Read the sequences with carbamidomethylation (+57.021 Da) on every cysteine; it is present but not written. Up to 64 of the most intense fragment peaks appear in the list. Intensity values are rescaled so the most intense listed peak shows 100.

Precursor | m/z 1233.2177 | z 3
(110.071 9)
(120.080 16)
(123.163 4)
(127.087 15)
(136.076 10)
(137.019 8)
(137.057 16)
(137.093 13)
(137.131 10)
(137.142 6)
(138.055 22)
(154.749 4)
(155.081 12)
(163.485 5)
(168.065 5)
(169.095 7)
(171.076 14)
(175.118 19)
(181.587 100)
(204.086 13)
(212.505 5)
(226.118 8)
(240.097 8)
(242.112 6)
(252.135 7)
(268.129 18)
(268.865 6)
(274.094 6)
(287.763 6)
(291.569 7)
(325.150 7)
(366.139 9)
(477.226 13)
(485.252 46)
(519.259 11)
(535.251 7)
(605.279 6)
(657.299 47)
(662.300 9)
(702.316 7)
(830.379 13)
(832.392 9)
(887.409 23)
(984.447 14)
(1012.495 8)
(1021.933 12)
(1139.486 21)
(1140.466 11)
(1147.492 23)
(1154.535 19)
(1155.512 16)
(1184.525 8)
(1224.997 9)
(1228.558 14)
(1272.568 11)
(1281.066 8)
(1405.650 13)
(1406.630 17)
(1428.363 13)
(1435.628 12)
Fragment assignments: immonium H 110.071, immonium F 120.080, a2 127.087, immonium Y 136.076, b2 155.081, y1 175.118, internal-GPA 226.118, internal-GPP 252.135, internal-GPP(ox) 268.129, internal-GPP(ox)G 325.150, b5 477.226, y3 485.252, internal-PP(ox)GPPG 519.259, b6 605.279, y5 657.299, b7 662.300, b9 830.379, b10 887.409, b11 984.447, y9 1139.486, b13 1154.535, y25^2+ 1272.568, b16 1405.650
First choice: GPQGHQGPAGPP(ox)GPPGPP(ox)GPPGVSGGGYDFGYDGDFYR
Conf.: less likely, 15%
Alternative assignments: GPQGHQGPAGPP(ox)GPPGPPGPP(ox)GVSGGGYDFGYDGDFYR (less likely, 15%)
Localization is not certain.

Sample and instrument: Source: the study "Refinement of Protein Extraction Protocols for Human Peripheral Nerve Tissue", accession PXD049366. Sample: Homo sapiens. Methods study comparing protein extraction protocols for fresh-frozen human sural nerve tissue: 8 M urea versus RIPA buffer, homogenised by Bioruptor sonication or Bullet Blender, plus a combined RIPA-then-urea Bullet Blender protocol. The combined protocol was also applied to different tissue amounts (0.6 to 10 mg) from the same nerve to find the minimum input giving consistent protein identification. The sample: material: sural nerve tissue, fresh frozen; extract: 8 M urea, Bioruptor sonication. Digest: trypsin. Spectra were recorded on Orbitrap Eclipse using HCD fragmentation.